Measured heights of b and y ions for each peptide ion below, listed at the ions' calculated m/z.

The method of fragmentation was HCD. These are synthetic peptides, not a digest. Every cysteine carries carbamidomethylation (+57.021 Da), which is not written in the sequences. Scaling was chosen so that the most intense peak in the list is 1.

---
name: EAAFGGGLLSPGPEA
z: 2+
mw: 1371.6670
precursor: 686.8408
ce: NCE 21
mz: [201.0870, 272.1241, 316.1503, 373.1718, 419.1925, 470.2245, 557.2566, 590.2569, 670.3406, 703.3409, 816.4250, 903.4570, 954.4891, 1057.5312]
intensity: [0.020, 0.040, 0.110, 0.040, 0.020, 1.000, 0.460, 0.030, 0.080, 0.100, 0.260, 0.390, 0.050, 0.090]
ion: ["b2", "b3", "y3", "y4", "b4", "y5", "y6", "b7", "y7", "b8", "b9", "b10", "y11", "b12"]

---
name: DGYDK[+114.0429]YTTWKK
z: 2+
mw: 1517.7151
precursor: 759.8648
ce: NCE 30
mz: [147.1128, 173.0557, 275.2078, 336.1190, 451.1460, 461.2871, 534.7955, 562.3348, 592.3090, 663.3824, 673.8406, 702.3513, 826.4457, 856.3472, 957.3948, 1058.4425, 1068.5836, 1183.6106, 1244.5219]
intensity: [0.490, 0.070, 0.620, 0.230, 0.190, 0.360, 0.360, 0.420, 0.590, 0.610, 0.640, 0.850, 1.000, 0.190, 0.120, 0.120, 0.510, 0.640, 0.100]
ion: ["y1", "b2", "y2", "b3", "b4", "y3", "y7(2+)", "y4", "y8(2+)", "y5", "y9(2+)", "y10(2+)", "y6", "b6", "b7", "b8", "y7", "y8", "b9"]

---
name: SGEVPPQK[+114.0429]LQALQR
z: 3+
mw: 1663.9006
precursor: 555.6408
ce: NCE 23
mz: [145.0608, 274.1034, 373.1718, 416.2616, 487.2987, 598.3489, 615.3573, 646.8753, 696.4095, 728.4413]
intensity: [0.030, 0.220, 0.120, 0.010, 0.040, 0.050, 0.050, 1.000, 0.100, 0.010]
ion: ["b2", "b3", "b4", "y3", "y4", "y9(2+)", "y5", "y10(2+)", "y11(2+)", "y6"]

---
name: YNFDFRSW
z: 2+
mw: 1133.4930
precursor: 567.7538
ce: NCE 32
mz: [205.0972, 278.1135, 292.1292, 425.1819, 429.2007, 448.2303, 595.2987, 710.3256, 843.3784, 857.3940, 971.4370]
intensity: [0.100, 0.390, 0.050, 0.020, 0.020, 0.110, 1.000, 0.460, 0.030, 0.800, 0.430]
ion: ["y1", "b2", "y2", "b3", "y6(2+)", "y3", "y4", "y5", "b6", "y6", "y7"]

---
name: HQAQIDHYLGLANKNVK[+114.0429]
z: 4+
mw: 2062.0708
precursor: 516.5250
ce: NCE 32
mz: [261.1557, 266.1248, 337.1619, 360.2242, 415.6988, 450.7667, 465.2205, 474.2671, 497.2305, 530.6110, 553.7725, 568.6252, 578.3045, 582.2833, 601.6481, 638.8253, 674.3439, 693.3315, 716.4050, 731.3653, 743.3940, 787.4421, 795.4128, 830.3904, 852.4343, 900.5261, 993.4537, 1163.5592]
intensity: [0.120, 0.180, 0.030, 0.060, 0.520, 0.010, 0.100, 0.020, 0.440, 0.010, 0.200, 0.090, 0.050, 1.000, 0.110, 0.270, 0.150, 0.230, 0.060, 0.070, 0.020, 0.040, 0.030, 0.130, 0.020, 0.040, 0.020, 0.010]
ion: ["y1", "b2", "b3", "y2", "b7(2+)", "y7(2+)", "b4", "y3", "b8(2+)", "b14(3+)", "b9(2+)", "b15(3+)", "b5", "b10(2+)", "b16(3+)", "b11(2+)", "b12(2+)", "b6", "y5", "b13(2+)", "y12(2+)", "y6", "b14(2+)", "b7", "b15(2+)", "y7", "b8", "b10"]

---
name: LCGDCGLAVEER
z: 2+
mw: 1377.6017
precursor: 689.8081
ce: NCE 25
mz: [175.1190, 274.1220, 304.1616, 331.1435, 433.2041, 446.1704, 532.2725, 553.2507, 603.3097, 606.2010, 633.2661, 663.2225, 716.3937, 773.4152, 776.3066, 847.3437, 933.4459, 946.4121, 1048.4728, 1075.4547, 1105.4943, 1204.4973, 1265.5249]
intensity: [0.050, 0.390, 0.100, 0.050, 0.250, 0.100, 0.140, 0.010, 0.280, 0.030, 0.630, 0.060, 0.060, 0.230, 0.060, 0.050, 0.250, 0.060, 0.100, 0.020, 1.000, 0.010, 0.060]
ion: ["y1", "b2", "y2", "b3", "y3", "b4", "y4", "y10(2+)", "y5", "b5", "y11(2+)", "b6", "y6", "y7", "b7", "b8", "y8", "b9", "y9", "b10", "y10", "b11", "y11"]

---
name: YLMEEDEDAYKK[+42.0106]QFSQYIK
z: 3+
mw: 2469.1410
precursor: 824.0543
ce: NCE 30
mz: [147.1128, 260.1969, 277.1547, 408.1952, 423.2602, 537.2377, 551.3188, 606.3428, 638.3508, 687.8745, 723.3930, 780.9065, 785.4192, 845.4278, 902.9412, 913.4778, 967.4625, 1024.4513, 1031.9839, 1083.5834, 1097.5040, 1154.0461, 1211.6783, 1374.7416, 1445.7787, 1560.8057]
intensity: [0.160, 0.140, 0.850, 0.050, 0.150, 0.040, 0.070, 0.090, 0.170, 0.070, 0.110, 0.110, 0.170, 0.160, 0.220, 0.190, 0.370, 0.030, 0.520, 0.270, 1.000, 0.110, 0.160, 0.090, 0.050, 0.040]
ion: ["y1", "y2", "b2", "b3", "y3", "b4", "y4", "y9(2+)", "y5", "y10(2+)", "y11(2+)", "y12(2+)", "y6", "y13(2+)", "y14(2+)", "y7", "y15(2+)", "b16(2+)", "y16(2+)", "y8", "y17(2+)", "y18(2+)", "y9", "y10", "y11", "y12"]

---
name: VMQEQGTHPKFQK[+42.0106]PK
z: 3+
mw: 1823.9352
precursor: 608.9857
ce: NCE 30
mz: [147.1128, 231.1162, 244.1656, 359.1747, 414.2711, 457.7766, 488.2173, 542.3297, 605.3406, 669.3699, 689.3981, 733.8912, 797.9205, 863.4407, 914.5458, 1051.6047, 1209.6738]
intensity: [0.070, 0.230, 0.290, 0.100, 0.070, 0.190, 0.020, 0.020, 0.340, 0.270, 0.090, 0.830, 1.000, 0.470, 0.390, 0.060, 0.020]
ion: ["y1", "b2", "y2", "b3", "y3", "y7(2+)", "b4", "y4", "y10(2+)", "y11(2+)", "y5", "y12(2+)", "y13(2+)", "y14(2+)", "y7", "y8", "y10"]

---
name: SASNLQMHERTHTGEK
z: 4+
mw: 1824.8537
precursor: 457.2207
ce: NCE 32
mz: [147.1128, 159.0764, 276.1554, 333.1768, 365.5161, 409.1963, 414.7198, 434.2245, 451.8824, 479.2411, 489.5771, 527.5914, 547.7705, 556.6021, 560.5900, 571.2834, 580.2812, 601.2940, 613.2908, 672.3311, 677.3201, 696.8255, 733.8621, 790.8835, 828.4323, 834.3995, 840.3813, 957.4749, 1094.5337, 1225.5742]
intensity: [0.390, 0.750, 0.030, 0.140, 0.040, 0.060, 0.070, 0.230, 0.140, 0.160, 0.250, 0.200, 0.610, 0.380, 0.090, 0.130, 0.090, 0.030, 1.000, 0.070, 0.880, 0.040, 0.880, 0.220, 0.040, 0.070, 0.040, 0.070, 0.050, 0.030]
ion: ["y1", "b2", "y2", "y3", "y9(3+)", "y10(3+)", "y7(2+)", "y4", "y11(3+)", "y8(2+)", "y12(3+)", "y13(3+)", "y9(2+)", "y14(3+)", "b15(3+)", "y5", "y15(3+)", "b6", "y10(2+)", "y6", "y11(2+)", "b12(2+)", "y12(2+)", "y13(2+)", "y7", "y14(2+)", "b15(2+)", "y8", "y9", "y10"]

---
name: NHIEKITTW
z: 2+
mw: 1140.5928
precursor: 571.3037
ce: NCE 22
mz: [205.0972, 252.1091, 306.1448, 365.1932, 407.1925, 418.7349, 469.2587, 494.2358, 514.2822, 520.2766, 622.3307, 648.3715, 735.4148, 777.4141, 836.4625, 890.4982, 937.5101]
intensity: [0.303, 1.000, 0.393, 0.348, 0.090, 0.034, 0.438, 0.112, 0.382, 0.022, 0.045, 0.079, 0.214, 0.506, 0.292, 0.933, 0.146]
ion: ["y1", "b2", "y2", "b3", "y3", "b7(2+)", "b8(2+)", "b4", "y8(2+)", "y4", "b5", "y5", "b6", "y6", "b7", "y7", "b8"]

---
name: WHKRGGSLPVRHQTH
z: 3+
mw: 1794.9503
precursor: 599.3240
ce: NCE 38
mz: [156.0768, 257.1244, 324.1455, 437.7357, 461.7539, 522.2419, 608.3416, 637.8651, 672.8658, 678.3430, 706.3945, 736.9133, 770.4238, 777.4114, 805.4427, 820.9477, 874.4642, 922.5006]
intensity: [1.000, 0.170, 0.190, 0.130, 0.060, 0.050, 0.040, 0.150, 0.040, 0.050, 0.140, 0.150, 0.090, 0.060, 0.080, 0.080, 0.220, 0.080]
ion: ["y1", "y2", "b2", "y7(2+)", "b8(2+)", "y4", "b4", "b11(2+)", "y12(2+)", "y5", "b12(2+)", "y13(2+)", "b13(2+)", "y6", "y14(2+)", "b14(2+)", "y7", "b8"]